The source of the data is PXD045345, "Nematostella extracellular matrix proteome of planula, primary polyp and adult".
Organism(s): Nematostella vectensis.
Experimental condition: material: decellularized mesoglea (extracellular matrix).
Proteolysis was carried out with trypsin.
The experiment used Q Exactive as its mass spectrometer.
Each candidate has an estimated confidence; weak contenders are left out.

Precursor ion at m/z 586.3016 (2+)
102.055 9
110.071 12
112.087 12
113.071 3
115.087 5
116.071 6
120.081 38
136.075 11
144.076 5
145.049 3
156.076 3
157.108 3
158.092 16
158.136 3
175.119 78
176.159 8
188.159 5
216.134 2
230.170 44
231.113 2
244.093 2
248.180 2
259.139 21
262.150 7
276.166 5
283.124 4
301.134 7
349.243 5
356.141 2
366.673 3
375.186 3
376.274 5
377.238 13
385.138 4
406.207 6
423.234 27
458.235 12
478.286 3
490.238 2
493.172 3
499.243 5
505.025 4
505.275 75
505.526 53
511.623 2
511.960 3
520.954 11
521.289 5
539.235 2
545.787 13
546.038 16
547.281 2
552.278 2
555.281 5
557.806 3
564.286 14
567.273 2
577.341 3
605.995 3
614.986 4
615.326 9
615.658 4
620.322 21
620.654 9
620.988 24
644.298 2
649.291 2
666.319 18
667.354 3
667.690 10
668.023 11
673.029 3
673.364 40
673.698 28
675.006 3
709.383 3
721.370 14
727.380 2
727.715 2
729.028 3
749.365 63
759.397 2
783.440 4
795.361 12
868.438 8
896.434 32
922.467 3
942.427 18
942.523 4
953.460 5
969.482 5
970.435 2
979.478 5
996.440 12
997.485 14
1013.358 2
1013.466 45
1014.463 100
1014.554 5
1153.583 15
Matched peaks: 175.119 = y_1, 749.365 = b_4, 230.170 = whole tag, 120.081 = imm(F), 896.434 = b_5, 423.234 = y_3, 259.139 = y_2-NH3, 620.322 = b_3, 666.319 = y_5, 158.092 = y_1-NH3, 997.485 = b_6, 721.370 = a_4, 377.238 = b_1, 112.087 = imm(R-NH3), 795.361 = y_6, 102.055 = imm(E), 868.438 = a_5, 406.207 = y_3-NH3, 969.482 = a_6, 276.166 = y_2, 349.243 = a_1, 979.478 = b_6-H2O, 478.286 = a_2, 157.108 = y_1-H2O, 649.291 = y_5-NH3, 552.278 = y_4
Match: [TMT6plex]-FENEFTR [very high]
Calculated mass: 1170.5872 Da
Error: +1.2 ppm
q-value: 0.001
Protein's organism: Nematostella vectensis
Observed mass: 1170.589 Da
Order not fixed by the main ion series: none